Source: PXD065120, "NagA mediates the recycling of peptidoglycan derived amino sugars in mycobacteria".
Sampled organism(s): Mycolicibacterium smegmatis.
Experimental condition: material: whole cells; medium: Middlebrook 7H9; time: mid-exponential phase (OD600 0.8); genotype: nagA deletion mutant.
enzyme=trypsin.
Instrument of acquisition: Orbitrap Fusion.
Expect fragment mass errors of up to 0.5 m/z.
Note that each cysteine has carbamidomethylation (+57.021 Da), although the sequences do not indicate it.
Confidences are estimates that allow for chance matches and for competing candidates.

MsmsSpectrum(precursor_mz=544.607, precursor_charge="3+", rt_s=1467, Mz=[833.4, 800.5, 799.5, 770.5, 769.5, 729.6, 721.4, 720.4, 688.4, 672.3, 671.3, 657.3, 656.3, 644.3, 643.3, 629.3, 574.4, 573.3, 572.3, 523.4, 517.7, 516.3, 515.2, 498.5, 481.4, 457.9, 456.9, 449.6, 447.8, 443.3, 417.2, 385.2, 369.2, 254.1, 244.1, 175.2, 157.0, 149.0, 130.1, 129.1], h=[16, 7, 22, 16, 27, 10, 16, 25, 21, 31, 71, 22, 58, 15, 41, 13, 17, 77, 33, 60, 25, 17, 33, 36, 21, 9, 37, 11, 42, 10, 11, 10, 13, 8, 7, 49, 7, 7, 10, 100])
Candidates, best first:
  NREDGVKLM(ox)GFGHR [99%]
Molecular formula: C68H110N24O21S
Monoisotopic mass: 1630.7998 Da
Explained intensity: 51%
Bond coverage: 9 of 13
Source protein: Citrate synthase (gltA, A0R417)
What each peak is:
m/z 175.2: y1
m/z 369.2: y3
m/z 516.3: y4
m/z 573.3: y5
m/z 720.4: y6
m/z 833.4: y7
m/z 417.2: y7++
m/z 481.4: y8++
m/z 515.2: b4
m/z 572.3: b5
m/z 671.3: b6
m/z 799.5: b7
m/z 456.9: b8++
m/z 729.6: b13++
m/z 254.1: b2-NH3
m/z 447.8: b8-H2O++
m/z 574.4: y5 iso1
m/z 672.3: b6 iso1
m/z 800.5: b7 iso1